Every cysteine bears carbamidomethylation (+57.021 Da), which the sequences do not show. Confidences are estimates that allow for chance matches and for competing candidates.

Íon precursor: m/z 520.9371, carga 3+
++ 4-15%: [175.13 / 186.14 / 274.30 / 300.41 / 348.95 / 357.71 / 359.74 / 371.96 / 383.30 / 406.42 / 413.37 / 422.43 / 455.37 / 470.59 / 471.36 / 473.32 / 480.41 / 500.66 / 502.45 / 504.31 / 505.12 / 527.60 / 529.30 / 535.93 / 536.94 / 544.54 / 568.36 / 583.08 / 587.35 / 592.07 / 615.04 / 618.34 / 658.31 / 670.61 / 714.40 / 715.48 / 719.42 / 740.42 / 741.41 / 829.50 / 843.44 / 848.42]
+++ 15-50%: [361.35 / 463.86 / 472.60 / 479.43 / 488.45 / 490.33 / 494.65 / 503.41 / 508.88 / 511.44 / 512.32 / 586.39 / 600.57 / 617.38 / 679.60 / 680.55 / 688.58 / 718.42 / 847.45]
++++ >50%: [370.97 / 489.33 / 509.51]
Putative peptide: GKEGTIQETQQSVR
Estimated probability: 99%
Other contenders: none found
PTMs: none | Molecular formula: C63H109N21O25 | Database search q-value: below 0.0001 | Species: Magallana gigas | Neutral mass: 1559.789 Da | Stretches of unproven order: G1-K2, E3-T5
Identified fragments: 175.13 is y1+, 186.14 is b2+, 274.30 is y2+, 357.71 is b7++, 359.74 is y6++, 361.35 is y3+, 413.37 is b8-H2O++, 422.43 is b8++, 455.37 is b5-H2O+, 463.86 is b9-H2O++, 473.32 is b5+, 479.43 is y8-H2O++, 488.45 is y8++, 489.33 is y4+, 490.33 is y4+ iso1, 535.93 is y9-H2O++, 536.94 is b10++, 568.36 is b6-H2O+, 586.39 is b6+, 587.35 is b6+ iso1, 617.38 is y5+, 618.34 is y5+ iso1, 688.58 is y12++, 714.40 is b7+, 715.48 is b7+ iso1, 718.42 is y6+, 719.42 is y6+ iso1, 843.44 is b8+, 847.45 is y7+, 848.42 is y7+ iso1

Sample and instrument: The sample was prepared from Magallana gigas. The sample: material: gill mitochondria; extract: phosphoprotein-enriched mitochondrial proteins. Proteolytic enzyme: trypsin. The peptide ions were fragmented by CID. MS2 resolution: low (0.5 m/z tolerance).